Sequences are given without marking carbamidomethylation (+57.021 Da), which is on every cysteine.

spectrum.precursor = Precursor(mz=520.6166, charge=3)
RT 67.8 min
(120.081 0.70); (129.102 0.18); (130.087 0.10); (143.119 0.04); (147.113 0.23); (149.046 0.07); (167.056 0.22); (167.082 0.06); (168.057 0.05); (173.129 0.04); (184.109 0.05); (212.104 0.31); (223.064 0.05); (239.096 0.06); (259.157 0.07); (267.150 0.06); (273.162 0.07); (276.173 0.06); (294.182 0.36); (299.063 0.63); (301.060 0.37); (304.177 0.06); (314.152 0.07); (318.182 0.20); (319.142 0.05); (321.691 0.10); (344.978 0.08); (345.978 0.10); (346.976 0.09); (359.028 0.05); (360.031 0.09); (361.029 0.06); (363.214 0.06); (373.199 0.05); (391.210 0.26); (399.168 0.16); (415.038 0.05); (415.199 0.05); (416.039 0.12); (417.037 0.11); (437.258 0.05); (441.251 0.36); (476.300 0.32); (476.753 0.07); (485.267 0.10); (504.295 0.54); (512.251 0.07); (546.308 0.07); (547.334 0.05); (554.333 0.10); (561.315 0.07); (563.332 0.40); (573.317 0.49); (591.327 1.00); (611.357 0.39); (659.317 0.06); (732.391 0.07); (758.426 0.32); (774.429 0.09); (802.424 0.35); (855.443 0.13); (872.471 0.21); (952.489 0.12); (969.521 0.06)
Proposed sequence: RFSLSPNFGIFFK
Confidence: 99%
Formula: C77H110N18O17
Theoretical neutral mass: 1558.8296 Da
Error: -1.1 ppm
Backbone bonds with an ion: 11 of 12
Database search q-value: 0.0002
Order taken from the database: R1-F2
Assigned peaks: y1 (147.11), y2 (294.18), y3 (441.25), y4 (554.33), y5 (611.36), y6 (758.43), y7 (872.47), y8 (969.52), y8²⁺ (485.27), b2 (304.18), b3 (391.21), b4 (504.30), b5 (591.33), b7 (802.42), y1-H2O (129.10), y1-NH3 (130.09), y2-H2O (276.17), y7-NH3 (855.44), y8-NH3 (952.49), y8-NH3²⁺ (476.75), b3-H2O (373.20), b5-H2O (573.32), a3 (363.21), a4 (476.30), a5 (563.33), a7 (774.43), internal PN-CO (184.11), internal PN (212.10), internal FGI (318.18), internal NFG (319.14), imm(F) (120.08)

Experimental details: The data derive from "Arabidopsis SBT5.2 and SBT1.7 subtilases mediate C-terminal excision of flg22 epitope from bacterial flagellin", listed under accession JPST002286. Recorded for this sample: organism: Arabidopsis thaliana; strain: Columbia; material: submerged culture medium; genotype: wild type; medium: B5 liquid medium with 1% sucrose; extract: Lys-C/trypsin digest. The peptides result from digestion with trypsin. Run on Q Exactive, fragmented with HCD.